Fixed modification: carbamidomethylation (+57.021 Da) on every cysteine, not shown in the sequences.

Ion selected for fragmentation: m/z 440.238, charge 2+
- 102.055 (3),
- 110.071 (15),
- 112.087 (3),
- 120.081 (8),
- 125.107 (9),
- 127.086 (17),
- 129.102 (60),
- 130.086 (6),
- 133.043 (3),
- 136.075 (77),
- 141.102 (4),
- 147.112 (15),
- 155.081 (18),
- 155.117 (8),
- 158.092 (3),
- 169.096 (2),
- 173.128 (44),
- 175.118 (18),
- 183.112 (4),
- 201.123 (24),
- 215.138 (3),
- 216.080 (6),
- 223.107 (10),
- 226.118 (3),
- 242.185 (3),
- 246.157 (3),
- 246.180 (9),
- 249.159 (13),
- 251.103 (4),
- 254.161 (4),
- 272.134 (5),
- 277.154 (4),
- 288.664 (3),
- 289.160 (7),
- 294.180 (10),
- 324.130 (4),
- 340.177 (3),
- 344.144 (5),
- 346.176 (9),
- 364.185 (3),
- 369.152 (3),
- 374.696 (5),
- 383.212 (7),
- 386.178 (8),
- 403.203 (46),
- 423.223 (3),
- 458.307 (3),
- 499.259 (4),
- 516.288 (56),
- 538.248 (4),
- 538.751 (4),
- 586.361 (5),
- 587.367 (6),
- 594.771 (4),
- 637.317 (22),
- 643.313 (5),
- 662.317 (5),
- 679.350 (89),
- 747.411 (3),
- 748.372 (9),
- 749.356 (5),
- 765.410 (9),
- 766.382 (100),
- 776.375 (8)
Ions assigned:
- y6, 766.382
- y5, 679.350
- imm. Y, 136.075
- y4, 516.288
- y3, 403.203
- a2, 173.128
- b2, 201.123
- y1, 175.118
- YL-CO internal, 249.159
- SY-CO internal, 223.107
- y6-H2O, 748.372
- b3-H2O, 346.176
- y3-NH3, 386.178
- y2, 289.160
- y6-NH3, 749.356
- y2-NH3, 272.134
- YL internal, 277.154
- y4-NH3, 499.259
- b2-H2O, 183.112
- SY internal, 251.103
- b3, 364.185
- y1-NH3, 158.092
- y5++, 340.177
- imm. R-NH3, 112.087
Possible identities:
1) LSYLNNR: confident, 99%
Theoretical neutral mass: 878.4610 Da
Explained intensity: 63%
Bond coverage: 6 of 6
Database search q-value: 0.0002
Precursor neutral mass: 878.461 Da
Order not shown by the fragments: none

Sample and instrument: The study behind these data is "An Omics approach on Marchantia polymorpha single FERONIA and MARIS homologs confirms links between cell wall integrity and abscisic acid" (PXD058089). This sample is of Marchantia polymorpha origin. Recorded for this sample: run type: fraction series; material: thallus with rhizoids; pooled conditions: Tak-1, Tak-2, Mpfer-1, Mpmri-1; extract: strong cation exchange fractionation; fraction: SCX fraction 8. The digesting enzyme was trypsin. Instrument and fragmentation method: Q Exactive Plus, HCD.